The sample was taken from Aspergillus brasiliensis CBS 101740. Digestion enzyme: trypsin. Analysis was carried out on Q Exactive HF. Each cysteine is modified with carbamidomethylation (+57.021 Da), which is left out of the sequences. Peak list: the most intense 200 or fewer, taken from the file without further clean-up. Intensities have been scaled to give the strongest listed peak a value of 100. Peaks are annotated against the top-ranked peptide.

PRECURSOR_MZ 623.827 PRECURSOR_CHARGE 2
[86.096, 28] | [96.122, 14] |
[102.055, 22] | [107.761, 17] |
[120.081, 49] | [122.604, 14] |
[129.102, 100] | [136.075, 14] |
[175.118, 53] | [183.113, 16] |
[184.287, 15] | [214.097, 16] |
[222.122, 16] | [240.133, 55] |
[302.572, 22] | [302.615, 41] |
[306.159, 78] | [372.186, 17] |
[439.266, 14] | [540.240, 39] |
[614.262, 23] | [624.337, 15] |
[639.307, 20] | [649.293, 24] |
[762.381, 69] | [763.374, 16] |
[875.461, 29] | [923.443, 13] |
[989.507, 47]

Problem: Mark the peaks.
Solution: 175.118 [y1 +R] | 306.159 [y2 +M] | 649.293 [y5 +EVD] | 762.381 [y6 +L] | 875.461 [y7 +I] | 989.507 [y8 +N] | 372.186 [b3 +EKN] | 240.133 [b2-H2O] | 102.055 [a1] | 86.096 [immonium L/I]

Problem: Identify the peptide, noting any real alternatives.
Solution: EKNILEVDMR
Estimated confidence: high

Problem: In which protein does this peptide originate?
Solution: Hyaluronan/mRNA-binding protein domain-containing protein (ASPBRDRAFT_51804, A0A1L9UWQ5), residues 233 to 242.

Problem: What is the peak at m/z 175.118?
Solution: m/z 175.118 represents y1, namely the last residue (R), charge 1+.